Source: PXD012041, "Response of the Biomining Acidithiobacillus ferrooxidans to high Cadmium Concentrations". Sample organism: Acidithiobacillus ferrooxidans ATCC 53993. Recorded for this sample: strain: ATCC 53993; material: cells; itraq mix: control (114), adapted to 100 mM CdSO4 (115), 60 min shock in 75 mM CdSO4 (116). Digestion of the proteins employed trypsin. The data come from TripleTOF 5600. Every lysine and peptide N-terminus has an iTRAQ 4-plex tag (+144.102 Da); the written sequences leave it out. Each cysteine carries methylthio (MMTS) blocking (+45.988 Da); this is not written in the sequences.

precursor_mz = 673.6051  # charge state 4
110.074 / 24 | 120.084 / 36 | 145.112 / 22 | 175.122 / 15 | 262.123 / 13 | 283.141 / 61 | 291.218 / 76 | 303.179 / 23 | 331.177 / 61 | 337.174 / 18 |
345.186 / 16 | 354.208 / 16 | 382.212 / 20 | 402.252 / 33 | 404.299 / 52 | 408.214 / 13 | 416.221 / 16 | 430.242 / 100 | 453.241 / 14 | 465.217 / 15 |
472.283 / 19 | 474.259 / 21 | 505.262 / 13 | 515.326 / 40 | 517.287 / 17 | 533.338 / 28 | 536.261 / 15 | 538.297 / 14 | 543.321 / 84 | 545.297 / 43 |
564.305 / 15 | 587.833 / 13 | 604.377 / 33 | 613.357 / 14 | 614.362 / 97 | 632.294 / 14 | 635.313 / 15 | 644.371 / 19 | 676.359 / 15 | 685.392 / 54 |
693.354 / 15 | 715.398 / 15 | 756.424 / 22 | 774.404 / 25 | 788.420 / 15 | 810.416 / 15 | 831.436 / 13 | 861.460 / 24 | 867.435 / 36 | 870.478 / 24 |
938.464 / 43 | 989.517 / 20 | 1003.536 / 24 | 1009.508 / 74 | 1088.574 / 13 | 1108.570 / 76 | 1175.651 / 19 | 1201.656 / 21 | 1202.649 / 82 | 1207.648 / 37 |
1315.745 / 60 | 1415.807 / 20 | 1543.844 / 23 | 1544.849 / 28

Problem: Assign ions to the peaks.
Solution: 175.122 y1+ +R; 474.259 y4+ +AVE; 545.297 y5+ +A; 810.416 y7+ +HQ; 867.435 y8+ +G; 938.464 y9+ +A; 1009.508 y10+ +A; 505.262 y10++; 337.174 y10+++; 1108.570 y11+ +V; 1207.648 y12+ +V; 693.354 y21+++; 331.177 b2+ +GE; 430.242 b3+ +V; 543.321 b4+ +L; 614.362 b5+ +A; 685.392 b6+ +A; 756.424 b7+ +A; 870.478 b8+ +N; 1202.649 b11+ +FNA; 303.179 a2+; 402.252 a3+; 515.326 a4+; 110.074 imm H

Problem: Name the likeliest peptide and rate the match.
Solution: {"GEVLAAANFNAPGQVVAAGHQAAVER": 0.99}